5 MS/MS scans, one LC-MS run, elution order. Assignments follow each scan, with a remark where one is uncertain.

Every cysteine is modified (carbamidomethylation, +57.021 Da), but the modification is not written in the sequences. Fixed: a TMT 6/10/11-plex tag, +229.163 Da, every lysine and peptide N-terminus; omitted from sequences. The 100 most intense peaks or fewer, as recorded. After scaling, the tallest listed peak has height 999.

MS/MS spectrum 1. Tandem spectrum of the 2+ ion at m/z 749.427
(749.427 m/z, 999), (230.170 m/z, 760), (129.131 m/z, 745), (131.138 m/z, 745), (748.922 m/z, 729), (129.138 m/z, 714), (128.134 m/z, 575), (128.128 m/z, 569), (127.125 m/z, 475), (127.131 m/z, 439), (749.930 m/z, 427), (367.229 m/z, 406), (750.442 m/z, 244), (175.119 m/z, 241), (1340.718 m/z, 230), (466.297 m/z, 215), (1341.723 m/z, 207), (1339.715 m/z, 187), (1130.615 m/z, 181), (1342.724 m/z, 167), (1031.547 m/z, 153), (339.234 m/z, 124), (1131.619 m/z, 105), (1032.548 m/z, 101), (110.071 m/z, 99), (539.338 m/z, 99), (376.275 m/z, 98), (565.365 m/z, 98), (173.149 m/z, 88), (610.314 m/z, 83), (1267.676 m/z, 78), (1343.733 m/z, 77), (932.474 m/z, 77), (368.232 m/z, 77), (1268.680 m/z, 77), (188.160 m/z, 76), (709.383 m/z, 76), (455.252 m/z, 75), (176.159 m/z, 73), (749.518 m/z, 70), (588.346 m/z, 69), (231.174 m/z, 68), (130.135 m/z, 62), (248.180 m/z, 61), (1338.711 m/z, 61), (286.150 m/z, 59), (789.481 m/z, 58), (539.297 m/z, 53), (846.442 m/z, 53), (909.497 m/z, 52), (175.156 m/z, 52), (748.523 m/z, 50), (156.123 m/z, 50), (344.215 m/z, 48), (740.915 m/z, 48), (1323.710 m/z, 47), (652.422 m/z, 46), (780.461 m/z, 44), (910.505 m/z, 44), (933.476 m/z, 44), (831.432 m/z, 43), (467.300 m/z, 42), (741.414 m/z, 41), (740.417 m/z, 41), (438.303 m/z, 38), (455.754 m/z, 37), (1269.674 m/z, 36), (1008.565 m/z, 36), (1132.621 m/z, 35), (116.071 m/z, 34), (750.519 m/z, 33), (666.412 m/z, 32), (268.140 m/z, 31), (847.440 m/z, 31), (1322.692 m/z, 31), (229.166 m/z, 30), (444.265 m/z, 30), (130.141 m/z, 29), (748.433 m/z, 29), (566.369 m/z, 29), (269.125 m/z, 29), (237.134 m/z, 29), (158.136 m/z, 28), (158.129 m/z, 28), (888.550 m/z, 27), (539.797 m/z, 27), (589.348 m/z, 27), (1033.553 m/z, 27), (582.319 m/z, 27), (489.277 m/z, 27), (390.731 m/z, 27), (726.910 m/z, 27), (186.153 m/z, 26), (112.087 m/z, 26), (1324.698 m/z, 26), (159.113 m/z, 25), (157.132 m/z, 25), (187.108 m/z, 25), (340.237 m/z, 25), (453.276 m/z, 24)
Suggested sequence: HVVTNEVSVQR with an M+1 precursor (99%)
Modifications: only the fixed ones | Source protein: Gelsolin (GSN, A0A669AZF5) | Location: 127-137
Peaks accounted for: 175.12 y1+, 489.28 y4+, 588.35 y5+, 831.43 y7+, 932.47 y8+, 1031.55 y9+, 1130.62 y10+, 367.23 b1+, 466.30 b2+, 565.37 b3+, 666.41 b4+, 780.46 b5+, 390.73 b5++, 909.50 b6+, 455.25 b6++, 1008.57 b7+, 286.15 y2-NH3+, 539.30 b8-H2O++, 339.23 a1+, 438.30 a2+, 748.92 precursor++, 159.11 int VS-CO, 187.11 int VS, 110.07 H immonium, 112.09 R-NH3 immonium, 230.17 whole tag, 127.13 reporter ion, 127.13 reporter ion, 128.13 reporter ion, 128.13 reporter ion, 129.13 reporter ion, 129.14 reporter ion, 130.14 reporter ion, 130.14 reporter ion, 131.14 reporter ion, 231.17 whole tag iso1, 340.24 a1+ iso1, 368.23 b1+ iso1, 455.75 b6++ iso1, 467.30 b2+ iso1, 539.80 b8-H2O++ iso1, 566.37 b3+ iso1, 589.35 y5+ iso1, 749.43 precursor++ iso1, 749.93 precursor++ iso2, 910.51 b6+ iso1, 933.48 y8+ iso1, 1032.55 y9+ iso1, 1033.55 y9+ iso2, 1131.62 y10+ iso1, 1132.62 y10+ iso2

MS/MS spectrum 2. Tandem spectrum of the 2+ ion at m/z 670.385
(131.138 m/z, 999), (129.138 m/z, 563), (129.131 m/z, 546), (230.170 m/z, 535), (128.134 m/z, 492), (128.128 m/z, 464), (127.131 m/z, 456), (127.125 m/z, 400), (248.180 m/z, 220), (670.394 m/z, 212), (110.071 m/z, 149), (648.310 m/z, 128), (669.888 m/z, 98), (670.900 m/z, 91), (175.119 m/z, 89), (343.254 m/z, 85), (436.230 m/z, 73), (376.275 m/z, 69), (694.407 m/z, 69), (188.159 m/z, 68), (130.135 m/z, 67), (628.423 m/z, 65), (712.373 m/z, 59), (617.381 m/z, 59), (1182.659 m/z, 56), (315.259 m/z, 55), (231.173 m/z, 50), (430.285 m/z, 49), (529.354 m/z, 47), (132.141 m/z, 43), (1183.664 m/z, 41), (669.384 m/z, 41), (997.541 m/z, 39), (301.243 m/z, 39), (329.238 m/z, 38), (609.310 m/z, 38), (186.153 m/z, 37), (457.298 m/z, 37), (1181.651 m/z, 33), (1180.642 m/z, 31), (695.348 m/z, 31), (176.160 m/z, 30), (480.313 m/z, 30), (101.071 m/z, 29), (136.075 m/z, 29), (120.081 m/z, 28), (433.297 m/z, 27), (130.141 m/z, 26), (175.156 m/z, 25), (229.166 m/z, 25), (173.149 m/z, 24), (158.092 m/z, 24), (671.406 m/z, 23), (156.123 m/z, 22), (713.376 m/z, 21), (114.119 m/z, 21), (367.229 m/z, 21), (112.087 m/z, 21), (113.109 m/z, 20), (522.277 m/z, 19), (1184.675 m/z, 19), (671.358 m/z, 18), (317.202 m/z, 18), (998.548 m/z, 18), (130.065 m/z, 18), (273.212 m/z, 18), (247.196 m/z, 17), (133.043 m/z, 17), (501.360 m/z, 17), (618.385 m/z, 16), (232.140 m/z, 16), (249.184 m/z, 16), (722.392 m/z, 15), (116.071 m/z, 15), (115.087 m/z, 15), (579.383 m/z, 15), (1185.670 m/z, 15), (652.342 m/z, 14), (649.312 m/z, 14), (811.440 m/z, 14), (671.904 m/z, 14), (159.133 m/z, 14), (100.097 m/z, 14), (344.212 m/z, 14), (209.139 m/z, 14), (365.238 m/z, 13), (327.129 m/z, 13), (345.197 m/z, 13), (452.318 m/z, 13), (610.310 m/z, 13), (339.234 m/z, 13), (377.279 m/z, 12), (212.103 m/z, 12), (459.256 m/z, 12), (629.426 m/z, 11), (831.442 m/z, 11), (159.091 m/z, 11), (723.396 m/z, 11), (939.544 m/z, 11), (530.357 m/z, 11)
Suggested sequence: YESLPSGK with an M+1 precursor (75%)
Peaks accounted for: 376.28 y1+, 433.30 y2+, 617.38 y4+, 522.28 b2+, 609.31 b3+, 722.39 b4+, 365.24 a1+, 669.89 precursor++, 136.08 Y immonium, 230.17 whole tag, 127.13 reporter ion, 127.13 reporter ion, 128.13 reporter ion, 128.13 reporter ion, 129.13 reporter ion, 129.14 reporter ion, 130.14 reporter ion, 130.14 reporter ion, 131.14 reporter ion, 132.14 reporter ion iso1, 231.17 whole tag iso1, 377.28 y1+ iso1, 610.31 b3+ iso1, 618.39 y4+ iso1, 670.39 precursor++ iso1, 670.90 precursor++ iso2, 671.41 precursor++ iso3, 723.40 b4+ iso1

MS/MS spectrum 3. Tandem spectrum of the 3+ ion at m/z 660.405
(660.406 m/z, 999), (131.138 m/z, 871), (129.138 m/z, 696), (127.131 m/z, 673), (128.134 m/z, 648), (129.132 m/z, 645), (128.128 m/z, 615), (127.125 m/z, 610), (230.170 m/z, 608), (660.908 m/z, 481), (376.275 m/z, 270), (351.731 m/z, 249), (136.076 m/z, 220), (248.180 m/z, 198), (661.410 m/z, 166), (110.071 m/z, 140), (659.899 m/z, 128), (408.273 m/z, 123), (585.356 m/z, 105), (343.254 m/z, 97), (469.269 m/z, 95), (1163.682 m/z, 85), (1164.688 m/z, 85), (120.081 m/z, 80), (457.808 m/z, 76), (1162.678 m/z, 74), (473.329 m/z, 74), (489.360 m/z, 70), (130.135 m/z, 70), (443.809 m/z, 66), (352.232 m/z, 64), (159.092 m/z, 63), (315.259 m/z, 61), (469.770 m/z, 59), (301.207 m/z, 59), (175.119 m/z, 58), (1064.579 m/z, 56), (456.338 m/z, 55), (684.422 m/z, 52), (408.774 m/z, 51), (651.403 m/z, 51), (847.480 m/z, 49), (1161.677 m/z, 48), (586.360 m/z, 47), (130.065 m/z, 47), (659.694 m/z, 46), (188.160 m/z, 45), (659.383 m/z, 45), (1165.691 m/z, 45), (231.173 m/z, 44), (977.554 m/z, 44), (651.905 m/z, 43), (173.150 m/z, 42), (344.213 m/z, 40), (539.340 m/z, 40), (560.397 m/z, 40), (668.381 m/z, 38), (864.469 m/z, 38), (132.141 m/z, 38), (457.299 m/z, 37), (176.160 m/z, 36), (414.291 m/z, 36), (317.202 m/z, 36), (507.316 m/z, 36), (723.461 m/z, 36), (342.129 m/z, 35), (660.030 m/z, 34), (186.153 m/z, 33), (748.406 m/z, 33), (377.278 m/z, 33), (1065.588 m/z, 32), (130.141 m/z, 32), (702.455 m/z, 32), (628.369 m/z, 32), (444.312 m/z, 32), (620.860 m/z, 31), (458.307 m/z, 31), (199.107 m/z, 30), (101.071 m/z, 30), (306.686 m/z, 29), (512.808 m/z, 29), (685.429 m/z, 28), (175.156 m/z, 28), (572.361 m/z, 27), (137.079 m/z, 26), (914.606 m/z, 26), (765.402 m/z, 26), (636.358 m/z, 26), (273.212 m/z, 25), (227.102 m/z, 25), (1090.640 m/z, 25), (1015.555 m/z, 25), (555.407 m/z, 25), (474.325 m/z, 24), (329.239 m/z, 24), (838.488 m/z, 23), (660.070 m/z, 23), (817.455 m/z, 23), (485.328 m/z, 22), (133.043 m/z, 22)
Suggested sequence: KDLVPEDYALK with an M+1 precursor (90%)
Modifications: only the fixed ones | Source protein: Plectin b (plecb, A0A669E617) | Location: 4809-4819
Peaks accounted for: 376.28 y1+, 489.36 y2+, 560.40 y3+, 723.46 y4+, 838.49 y5+, 1064.58 y7+, 702.46 b2+, 351.73 b2++, 408.27 b3++, 914.61 b4+, 457.81 b4++, 628.37 b7++, 660.07 precursor+++, 342.13 int PED, 136.08 Y immonium, 230.17 whole tag, 127.13 reporter ion, 127.13 reporter ion, 128.13 reporter ion, 128.13 reporter ion, 129.13 reporter ion, 129.14 reporter ion, 130.14 reporter ion, 130.14 reporter ion, 131.14 reporter ion, 132.14 reporter ion iso1, 137.08 Y immonium iso1, 231.17 whole tag iso1, 352.23 b2++ iso1, 377.28 y1+ iso1, 408.77 b3++ iso1, 458.31 b4++ iso1, 660.41 precursor+++ iso1, 1065.59 y7+ iso1

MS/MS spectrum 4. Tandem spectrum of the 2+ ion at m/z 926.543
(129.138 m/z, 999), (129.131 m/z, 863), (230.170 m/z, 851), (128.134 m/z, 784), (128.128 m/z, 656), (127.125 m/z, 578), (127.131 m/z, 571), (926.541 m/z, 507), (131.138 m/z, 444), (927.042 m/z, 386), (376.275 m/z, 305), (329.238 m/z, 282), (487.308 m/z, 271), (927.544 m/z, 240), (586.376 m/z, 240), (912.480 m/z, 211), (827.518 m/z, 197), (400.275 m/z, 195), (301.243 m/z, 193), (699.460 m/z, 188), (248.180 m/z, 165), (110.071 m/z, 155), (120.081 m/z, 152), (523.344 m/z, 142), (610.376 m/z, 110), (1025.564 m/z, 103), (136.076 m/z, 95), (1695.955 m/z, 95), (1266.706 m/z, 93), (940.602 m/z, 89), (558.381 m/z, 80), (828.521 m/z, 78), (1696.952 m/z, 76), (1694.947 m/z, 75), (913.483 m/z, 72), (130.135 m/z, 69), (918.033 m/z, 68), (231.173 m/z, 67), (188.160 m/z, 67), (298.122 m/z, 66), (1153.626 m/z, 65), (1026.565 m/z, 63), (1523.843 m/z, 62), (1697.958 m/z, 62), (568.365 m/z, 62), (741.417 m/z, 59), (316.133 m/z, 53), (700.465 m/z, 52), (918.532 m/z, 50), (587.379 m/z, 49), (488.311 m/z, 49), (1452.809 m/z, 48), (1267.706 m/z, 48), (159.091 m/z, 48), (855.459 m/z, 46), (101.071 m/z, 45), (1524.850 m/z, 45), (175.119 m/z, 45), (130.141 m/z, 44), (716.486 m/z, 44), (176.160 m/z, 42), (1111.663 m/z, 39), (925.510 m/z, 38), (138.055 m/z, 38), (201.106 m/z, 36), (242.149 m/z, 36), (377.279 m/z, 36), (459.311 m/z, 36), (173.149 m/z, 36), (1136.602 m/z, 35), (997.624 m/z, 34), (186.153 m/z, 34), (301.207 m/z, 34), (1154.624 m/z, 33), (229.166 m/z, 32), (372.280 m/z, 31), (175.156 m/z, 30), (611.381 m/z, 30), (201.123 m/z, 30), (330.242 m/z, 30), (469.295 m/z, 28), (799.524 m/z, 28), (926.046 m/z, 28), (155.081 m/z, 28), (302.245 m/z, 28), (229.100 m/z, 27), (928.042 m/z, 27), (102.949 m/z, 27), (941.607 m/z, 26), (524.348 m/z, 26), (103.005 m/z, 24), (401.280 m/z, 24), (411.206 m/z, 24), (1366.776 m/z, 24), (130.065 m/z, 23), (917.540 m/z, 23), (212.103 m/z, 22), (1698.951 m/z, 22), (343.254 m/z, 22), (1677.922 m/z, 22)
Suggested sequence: VASVLQLGNMSFK (99%)
Modifications: only the fixed ones | Source protein: Myosin-9 (MYH9, A0A669EBV6) | Location: 340-352 | Specificity: one end was not made by the enzyme
Peaks accounted for: 376.28 y1+, 523.34 y2+, 610.38 y3+, 741.42 y4+, 855.46 y5+, 912.48 y6+, 1025.56 y7+, 1153.63 y8+, 1266.71 y9+, 1452.81 y11+, 1523.84 y12+, 329.24 b1+, 400.28 b2+, 487.31 b3+, 586.38 b4+, 699.46 b5+, 827.52 b6+, 940.60 b7+, 997.62 b8+, 1111.66 b9+, 1136.60 y8-NH3+, 469.30 b3-H2O+, 568.37 b4-H2O+, 301.24 a1+, 372.28 a2+, 459.31 a3+, 558.38 a4+, 799.52 a6+, 917.54 precursor-H2O++, 918.03 precursor-NH3++, 926.54 precursor++, 242.15 int LQ, 101.07 Q immonium, 120.08 F immonium, 230.17 whole tag, 127.13 reporter ion, 127.13 reporter ion, 128.13 reporter ion, 128.13 reporter ion, 129.13 reporter ion, 129.14 reporter ion, 130.14 reporter ion, 130.14 reporter ion, 131.14 reporter ion, 231.17 whole tag iso1, 302.25 a1+ iso1, 330.24 b1+ iso1, 377.28 y1+ iso1, 401.28 b2+ iso1, 488.31 b3+ iso1, 524.35 y2+ iso1, 587.38 b4+ iso1, 611.38 y3+ iso1, 700.47 b5+ iso1, 828.52 b6+ iso1, 913.48 y6+ iso1, 918.53 precursor-NH3++ iso1, 927.04 precursor++ iso1, 927.54 precursor++ iso2, 928.04 precursor++ iso3, 941.61 b7+ iso1, 1026.57 y7+ iso1, 1154.62 y8+ iso1, 1267.71 y9+ iso1, 1524.85 y12+ iso1

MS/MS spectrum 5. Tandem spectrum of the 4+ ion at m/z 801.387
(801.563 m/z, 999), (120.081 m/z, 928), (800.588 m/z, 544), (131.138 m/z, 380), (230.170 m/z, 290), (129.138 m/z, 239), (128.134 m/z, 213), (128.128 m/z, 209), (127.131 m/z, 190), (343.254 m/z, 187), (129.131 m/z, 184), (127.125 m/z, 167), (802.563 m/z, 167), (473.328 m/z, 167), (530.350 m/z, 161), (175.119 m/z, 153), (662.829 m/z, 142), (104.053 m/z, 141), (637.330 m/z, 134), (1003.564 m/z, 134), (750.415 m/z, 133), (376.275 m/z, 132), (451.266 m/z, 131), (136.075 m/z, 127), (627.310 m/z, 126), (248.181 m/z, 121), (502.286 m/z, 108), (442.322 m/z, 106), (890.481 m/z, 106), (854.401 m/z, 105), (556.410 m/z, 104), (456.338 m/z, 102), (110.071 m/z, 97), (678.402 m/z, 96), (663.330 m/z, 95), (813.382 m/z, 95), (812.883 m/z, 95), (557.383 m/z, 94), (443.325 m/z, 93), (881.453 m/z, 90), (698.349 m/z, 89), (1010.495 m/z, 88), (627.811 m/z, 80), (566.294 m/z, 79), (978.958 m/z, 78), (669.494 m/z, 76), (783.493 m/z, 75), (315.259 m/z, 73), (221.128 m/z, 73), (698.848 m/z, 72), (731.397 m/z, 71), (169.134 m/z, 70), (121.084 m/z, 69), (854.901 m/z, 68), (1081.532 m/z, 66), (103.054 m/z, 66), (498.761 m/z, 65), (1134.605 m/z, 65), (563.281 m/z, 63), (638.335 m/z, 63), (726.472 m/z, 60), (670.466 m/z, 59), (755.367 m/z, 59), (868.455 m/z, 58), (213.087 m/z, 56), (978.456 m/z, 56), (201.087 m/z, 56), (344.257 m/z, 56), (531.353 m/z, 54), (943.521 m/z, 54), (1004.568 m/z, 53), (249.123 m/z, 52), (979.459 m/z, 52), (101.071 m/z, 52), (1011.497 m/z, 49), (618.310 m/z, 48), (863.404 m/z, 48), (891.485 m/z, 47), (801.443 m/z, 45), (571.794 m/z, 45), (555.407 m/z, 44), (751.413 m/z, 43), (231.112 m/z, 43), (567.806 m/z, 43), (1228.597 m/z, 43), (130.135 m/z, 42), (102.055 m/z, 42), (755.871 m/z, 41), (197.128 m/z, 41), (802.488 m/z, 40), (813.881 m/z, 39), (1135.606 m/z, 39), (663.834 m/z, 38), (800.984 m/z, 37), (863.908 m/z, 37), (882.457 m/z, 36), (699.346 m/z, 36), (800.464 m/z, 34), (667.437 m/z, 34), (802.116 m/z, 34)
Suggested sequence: MEQLHQEQAANDTFTFAEMIADYIR with an M+1 precursor (99%)
Modifications: only the fixed ones | Source protein: Sorting nexin-1 (SNX1, I3K4V5) | Location: 604-628
Peaks accounted for: 175.12 y1+, 451.27 y3+, 566.29 y4+, 637.33 y5+, 750.42 y6+, 881.45 y7+, 1010.50 y8+, 1081.53 y9+, 1228.60 y10+, 618.31 b3+, 731.40 b4+, 868.46 b5+, 498.76 b6++, 563.28 b7++, 627.31 b8++, 662.83 b9++, 698.35 b10++, 755.37 b11++, 812.88 b12++, 863.40 b13++, 854.40 b13-H2O++, 978.46 b15-H2O++, 978.96 b15-NH3++, 201.09 int AE, 221.13 int TF-CO, 231.11 int TF-H2O, 249.12 int TF, 101.07 Q immonium, 102.06 E immonium, 104.05 M immonium, 110.07 H immonium, 120.08 F immonium, 136.08 Y immonium, 230.17 whole tag, 127.13 reporter ion, 127.13 reporter ion, 128.13 reporter ion, 128.13 reporter ion, 129.13 reporter ion, 129.14 reporter ion, 130.14 reporter ion, 131.14 reporter ion, 121.08 F immonium iso1, 627.81 b8++ iso1, 638.34 y5+ iso1, 663.33 b9++ iso1, 663.83 b9++ iso2, 698.85 b10++ iso1, 699.35 b10++ iso2, 751.41 y6+ iso1, 755.87 b11++ iso1, 813.38 b12++ iso1, 813.88 b12++ iso2, 854.90 b13-H2O++ iso1, 863.91 b13++ iso1, 882.46 y7+ iso1, 979.46 b15-NH3++ iso1, 1011.50 y8+ iso1

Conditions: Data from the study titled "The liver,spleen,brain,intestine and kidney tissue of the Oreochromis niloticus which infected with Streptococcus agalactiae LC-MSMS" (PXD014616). Species of origin: Oreochromis niloticus niloticus. Experimental condition: fraction: 10. Digestion protease: trypsin. Which instrument and fragmentation? Q Exactive and HCD.